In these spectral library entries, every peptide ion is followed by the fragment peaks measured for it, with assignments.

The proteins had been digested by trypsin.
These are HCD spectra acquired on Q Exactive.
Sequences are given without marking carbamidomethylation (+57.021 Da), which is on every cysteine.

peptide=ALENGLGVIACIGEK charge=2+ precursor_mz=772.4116
110.07  12
120.08  7
129.10  23 (y1-H2O)
130.09  11 (y1-NH3)
133.04  10 (imm. C(cam))
143.12  23 (internal GL-CO)
147.11  19 (y1)
157.13  100 (a2)
171.11  16 (internal GL)
172.07  11 (internal NG)
175.12  6
185.13  52 (b2)
199.18  42
201.12  8
216.10  8 (internal EN-CO)
225.20  15
226.08  21 (internal EN-H2O)
227.18  14
229.12  8
232.08  11 (internal AC)
240.13  6
242.15  6
243.11  6
243.13  9 (internal LE)
244.09  9 (internal EN)
246.13  6
253.19  7
254.15  9
258.14  6 (y2-H2O)
268.13  7
270.18  8 (internal LGV)
272.17  9
283.10  12 (internal ENG-H2O)
284.20  16 (internal VIA)
285.16  9 (internal NGL)
286.14  14
301.11  10 (internal ENG)
314.17  8 (b3)
333.18  39 (y3)
339.17  7
341.22  7 (internal GVIA)
345.16  12 (internal IAC)
351.17  12
356.19  5
368.19  5
369.18  9
396.19  8
397.17  6
400.27  14
440.21  7
446.26  20 (y4)
453.21  5
468.21  13 (b5-NH3)
485.24  7 (b5)
501.25  6
572.32  14
606.29  21 (y5)
677.33  34 (y6)
790.41  26 (y7)
800.43  8
889.48  5 (y8)
946.50  37 (y9)
970.53  10
1116.60  6 (y11)
How sure: very strong, 99%